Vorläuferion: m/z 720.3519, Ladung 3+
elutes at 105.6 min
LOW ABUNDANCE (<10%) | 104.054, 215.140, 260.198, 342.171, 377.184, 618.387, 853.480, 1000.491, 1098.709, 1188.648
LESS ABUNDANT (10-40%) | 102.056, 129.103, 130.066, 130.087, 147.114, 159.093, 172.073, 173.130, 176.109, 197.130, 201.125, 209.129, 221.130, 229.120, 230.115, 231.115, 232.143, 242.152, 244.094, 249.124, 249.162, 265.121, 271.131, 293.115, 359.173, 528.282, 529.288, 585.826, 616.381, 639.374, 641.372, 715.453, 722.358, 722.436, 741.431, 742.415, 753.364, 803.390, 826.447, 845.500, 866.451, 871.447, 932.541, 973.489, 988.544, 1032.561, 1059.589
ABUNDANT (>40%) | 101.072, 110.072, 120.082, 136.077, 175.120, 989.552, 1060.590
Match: RLEEIGQM(ox)WEENVPAWR
Assignment confidence: 90%
Close rivals: none close
Mods: oxidation on M8; Monoisotopic mass: 2158.0266 Da; Error: +3.4 ppm; Explained intensity: 20%; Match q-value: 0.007; Protein: Hgt2p (HGT2, Q59VZ0); Organism: Candida albicans; Neutral mass: 2158.034 Da
Annotated peaks: {"175.120": "y1", "529.288": "y4", "871.447": "y7", "1000.491": "y8", "528.282": "b4", "641.372": "b5", "826.447": "b7", "973.489": "b8", "101.072": "immonium Q", "102.056": "immonium E", "104.054": "immonium M", "159.093": "immonium W"}

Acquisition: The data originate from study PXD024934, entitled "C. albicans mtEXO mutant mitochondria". Derived from Candida albicans. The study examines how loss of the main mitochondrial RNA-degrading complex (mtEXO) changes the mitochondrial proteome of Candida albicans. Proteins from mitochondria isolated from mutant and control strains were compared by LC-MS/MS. Recorded for this sample: material: isolated mitochondria; extract: FASP trypsin digest. enzyme=trypsin. The instrument in this experiment was LTQ Orbitrap Elite; ions were fragmented by HCD.